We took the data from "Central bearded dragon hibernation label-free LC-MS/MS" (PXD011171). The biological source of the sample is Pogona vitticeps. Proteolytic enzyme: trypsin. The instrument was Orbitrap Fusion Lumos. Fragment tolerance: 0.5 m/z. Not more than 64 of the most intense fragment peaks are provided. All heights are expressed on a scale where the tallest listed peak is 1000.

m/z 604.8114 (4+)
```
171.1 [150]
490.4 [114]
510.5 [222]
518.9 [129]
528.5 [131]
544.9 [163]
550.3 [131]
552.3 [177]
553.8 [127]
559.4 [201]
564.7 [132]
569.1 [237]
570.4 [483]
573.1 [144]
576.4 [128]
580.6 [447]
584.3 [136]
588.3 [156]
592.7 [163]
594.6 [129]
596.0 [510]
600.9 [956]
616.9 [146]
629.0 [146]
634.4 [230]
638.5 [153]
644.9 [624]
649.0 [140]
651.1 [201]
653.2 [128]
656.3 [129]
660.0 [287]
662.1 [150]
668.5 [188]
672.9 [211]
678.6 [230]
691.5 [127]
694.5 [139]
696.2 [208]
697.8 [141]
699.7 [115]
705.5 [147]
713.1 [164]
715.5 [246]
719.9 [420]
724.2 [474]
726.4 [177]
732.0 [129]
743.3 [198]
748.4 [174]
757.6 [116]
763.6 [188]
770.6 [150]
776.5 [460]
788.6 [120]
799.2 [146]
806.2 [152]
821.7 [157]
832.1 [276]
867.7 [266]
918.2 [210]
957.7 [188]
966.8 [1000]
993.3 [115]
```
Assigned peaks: 171.1 b2, 596.0 y11 2+, 644.9 y18 3+, 660.0 y12 2+, 724.2 y13 2+, 748.4 y6, 788.6 y14 2+, 832.1 y15 2+, 867.7 y16 2+, 918.2 y17 2+, 966.8 y18 2+
Call: AVAAATPTASEQQSSNGPVKKSMR
Confidence: firm
Elemental formula: C99H170N32O36S; Calculated monoisotopic mass: 2415.2176 Da; Explained intensity: 28%; Cleavages seen: 10 of 23; Protein's organism: Pogona vitticeps; Observed mass: 2415.216 Da; Stretches of unproven order: A1-V2, A3-T6, S14-P18, V19-R24